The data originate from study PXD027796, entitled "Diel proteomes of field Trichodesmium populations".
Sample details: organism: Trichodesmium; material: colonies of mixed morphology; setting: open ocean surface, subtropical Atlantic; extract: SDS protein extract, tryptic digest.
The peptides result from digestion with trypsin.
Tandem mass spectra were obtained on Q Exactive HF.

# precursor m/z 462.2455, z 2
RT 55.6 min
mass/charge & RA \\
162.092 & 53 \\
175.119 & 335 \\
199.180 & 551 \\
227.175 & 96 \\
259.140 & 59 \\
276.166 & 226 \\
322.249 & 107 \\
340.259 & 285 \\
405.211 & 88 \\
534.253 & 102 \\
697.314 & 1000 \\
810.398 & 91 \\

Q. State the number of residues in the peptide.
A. Residue count: 7.

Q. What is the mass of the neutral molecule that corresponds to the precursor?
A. Multiplying (m/z − 1.00728) by 2 gives a neutral mass of 922.476 Da.

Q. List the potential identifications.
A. LIYEETR
Conf.: 0.99

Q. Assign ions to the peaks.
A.
* 175.119 = y1
* 199.180 = a2
* 227.175 = b2
* 259.140 = y2-NH3
* 276.166 = y2
* 405.211 = y3
* 534.253 = y4
* 697.314 = y5
* 810.398 = y6

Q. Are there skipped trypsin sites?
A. None.